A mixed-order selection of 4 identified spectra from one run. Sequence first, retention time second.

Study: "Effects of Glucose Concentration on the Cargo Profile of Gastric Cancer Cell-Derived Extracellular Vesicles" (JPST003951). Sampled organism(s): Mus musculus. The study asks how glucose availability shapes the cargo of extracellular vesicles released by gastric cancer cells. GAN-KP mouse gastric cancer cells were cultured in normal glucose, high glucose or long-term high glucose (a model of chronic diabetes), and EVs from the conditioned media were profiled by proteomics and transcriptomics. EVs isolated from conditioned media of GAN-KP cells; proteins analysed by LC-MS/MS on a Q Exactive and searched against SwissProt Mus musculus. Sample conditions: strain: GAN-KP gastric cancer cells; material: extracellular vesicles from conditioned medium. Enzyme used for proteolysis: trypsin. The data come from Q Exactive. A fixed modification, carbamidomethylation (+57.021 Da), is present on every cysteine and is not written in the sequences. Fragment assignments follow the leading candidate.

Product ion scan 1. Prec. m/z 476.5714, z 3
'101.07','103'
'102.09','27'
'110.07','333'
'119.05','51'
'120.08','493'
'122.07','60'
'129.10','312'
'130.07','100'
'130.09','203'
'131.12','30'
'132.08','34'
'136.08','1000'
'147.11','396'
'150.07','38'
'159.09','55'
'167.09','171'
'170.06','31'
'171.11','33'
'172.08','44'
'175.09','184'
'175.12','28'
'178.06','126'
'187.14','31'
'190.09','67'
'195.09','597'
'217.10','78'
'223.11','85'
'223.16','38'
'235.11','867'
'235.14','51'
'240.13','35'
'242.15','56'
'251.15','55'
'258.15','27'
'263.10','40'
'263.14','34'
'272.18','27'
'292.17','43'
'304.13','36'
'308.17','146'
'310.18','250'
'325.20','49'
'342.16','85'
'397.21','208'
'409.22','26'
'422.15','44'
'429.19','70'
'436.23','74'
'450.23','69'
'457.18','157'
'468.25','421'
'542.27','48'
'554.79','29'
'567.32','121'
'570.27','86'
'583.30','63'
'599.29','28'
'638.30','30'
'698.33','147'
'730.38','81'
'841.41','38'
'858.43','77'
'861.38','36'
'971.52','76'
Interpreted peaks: Imm-Y at 136.08 | a2 at 235.11 | internal GH at 195.09 | Imm-F at 120.08 | y4 at 468.25 | y1 at 147.11 | Imm-H at 110.07 | y1-H2O at 129.10 | y2 at 310.18 | y3 at 397.21 | y1-NH3 at 130.09 | internal GH-CO at 167.09 | b4 at 457.18 | b6 at 698.33 | internal GHI at 308.17 | y5 at 567.32 | Imm-Q at 101.07 | b5 at 570.27 | internal FGH at 342.16 | y6 at 730.38 | y7 at 858.43 | y8 at 971.52 | internal GHIQ at 436.23 | a4 at 429.19 | y4-H2O at 450.23 | y10 2+ at 583.30 | internal IQ at 242.15 | internal HI at 251.15 | a5 at 542.27 | y2-H2O at 292.17 | b2 at 263.10 | y7-NH3 at 841.41 | internal HI-CO at 223.16 | b7 at 861.38 | internal VAS-H2O at 240.13 | internal YV at 263.14 | internal VA at 171.11 | y9 2+ at 554.79 | internal VAS at 258.15
Possible sequences: {"DFGHIQYVASYK": "almost certain, 99%"}
RT (min): 31.4

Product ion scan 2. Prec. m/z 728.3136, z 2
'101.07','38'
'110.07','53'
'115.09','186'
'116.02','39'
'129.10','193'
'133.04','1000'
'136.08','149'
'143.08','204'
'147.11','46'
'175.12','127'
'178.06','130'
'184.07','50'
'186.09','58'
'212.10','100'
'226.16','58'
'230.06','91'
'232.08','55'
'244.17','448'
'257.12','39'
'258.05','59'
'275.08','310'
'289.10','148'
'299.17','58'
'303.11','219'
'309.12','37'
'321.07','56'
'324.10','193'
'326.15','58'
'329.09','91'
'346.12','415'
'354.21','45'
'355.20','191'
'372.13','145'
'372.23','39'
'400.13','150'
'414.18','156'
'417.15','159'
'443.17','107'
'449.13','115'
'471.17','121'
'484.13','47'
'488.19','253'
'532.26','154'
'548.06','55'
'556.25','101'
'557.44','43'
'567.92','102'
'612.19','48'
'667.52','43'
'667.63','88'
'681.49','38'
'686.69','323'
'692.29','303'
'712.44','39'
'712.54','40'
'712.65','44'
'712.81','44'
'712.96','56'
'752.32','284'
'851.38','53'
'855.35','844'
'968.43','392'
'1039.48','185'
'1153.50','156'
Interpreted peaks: Imm-C(cam) at 133.04 | y6 at 855.35 | y2 at 244.17 | internal ACN at 346.12 | y7 at 968.43 | internal CN at 275.08 | y5 at 692.29 | b5 at 488.19 | b3 at 303.11 | b2 at 143.08 | internal YC at 324.10 | y1-H2O at 129.10 | y3-NH3 at 355.20 | a2 at 115.09 | y8 at 1039.48 | b4 at 417.15 | y4 at 532.26 | b4-NH3 at 400.13 | Imm-Y at 136.08 | internal CQ at 289.10 | b5-NH3 at 471.17 | internal CCQ at 449.13 | y2-H2O at 226.16 | internal NAI at 299.17 | internal NA at 186.09 | internal CC at 321.07 | internal AC at 232.08 | internal YCCQ at 612.19 | internal YCC at 484.13 | y1 at 147.11 | y3-H2O at 354.21 | y3 at 372.23 | Imm-Q at 101.07
Possible sequences: {"AACNAIYCCQPK": "almost certain, 99%"}
RT (min): 14.2

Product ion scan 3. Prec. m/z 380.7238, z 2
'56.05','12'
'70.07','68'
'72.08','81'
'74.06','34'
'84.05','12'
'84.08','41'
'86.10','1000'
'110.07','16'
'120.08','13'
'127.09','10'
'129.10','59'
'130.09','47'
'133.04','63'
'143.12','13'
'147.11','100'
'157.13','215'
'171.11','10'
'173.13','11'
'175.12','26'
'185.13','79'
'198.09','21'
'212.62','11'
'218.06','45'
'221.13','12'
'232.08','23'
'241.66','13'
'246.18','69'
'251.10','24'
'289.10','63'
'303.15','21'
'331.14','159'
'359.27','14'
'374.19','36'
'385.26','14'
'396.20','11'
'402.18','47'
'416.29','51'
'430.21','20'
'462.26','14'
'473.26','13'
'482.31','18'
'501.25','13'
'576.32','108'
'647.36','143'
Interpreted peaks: Imm-L/I at 86.10 | a2 at 157.13 | internal CGL at 331.14 | y6 at 647.36 | y5 at 576.32 | y1 at 147.11 | Imm-V at 72.08 | b2 at 185.13 | y2 at 246.18 | internal ACG at 289.10 | Imm-C(cam) at 133.04 | y1-H2O at 129.10 | y4 at 416.29 | b4 at 402.18 | y1-NH3 at 130.09 | internal CG at 218.06 | Imm-K-NH3 at 84.08 | a4 at 374.19 | internal AC at 232.08 | internal CGLV at 430.21 | y3 at 359.27 | internal GL-CO at 143.12 | internal GL at 171.11
Possible sequences: {"LACGLVK": "almost certain, 99%"}
RT (min): 15.6

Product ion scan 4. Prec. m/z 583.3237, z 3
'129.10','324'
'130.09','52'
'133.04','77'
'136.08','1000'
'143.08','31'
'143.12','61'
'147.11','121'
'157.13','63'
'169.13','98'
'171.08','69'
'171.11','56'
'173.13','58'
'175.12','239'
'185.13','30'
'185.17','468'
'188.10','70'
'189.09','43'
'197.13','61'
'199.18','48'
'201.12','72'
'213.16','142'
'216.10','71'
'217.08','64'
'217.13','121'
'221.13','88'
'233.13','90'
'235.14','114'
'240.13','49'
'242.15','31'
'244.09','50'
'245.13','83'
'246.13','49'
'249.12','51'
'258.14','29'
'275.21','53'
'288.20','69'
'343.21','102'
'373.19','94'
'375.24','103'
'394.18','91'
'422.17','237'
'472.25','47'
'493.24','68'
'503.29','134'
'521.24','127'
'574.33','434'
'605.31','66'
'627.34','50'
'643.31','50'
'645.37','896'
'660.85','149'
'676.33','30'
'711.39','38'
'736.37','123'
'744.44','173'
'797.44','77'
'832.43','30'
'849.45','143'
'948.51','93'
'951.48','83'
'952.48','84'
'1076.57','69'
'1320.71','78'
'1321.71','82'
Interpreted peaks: a2 at 185.17 | y1-H2O at 129.10 | y11 2+ at 660.85 | y7 at 849.45 | b2 at 213.16 | y6 at 736.37 | y1 at 147.11 | y8 at 948.51 | y11 isotope at 1321.71 | y11 at 1320.71 | y9 at 1076.57 | y2 at 275.21 | y1-NH3 at 130.09 | y7-NH3 at 832.43
Possible sequences: {"IVNTPFQVLMNSEKK": "almost certain, 99%"}
RT (min): 45.8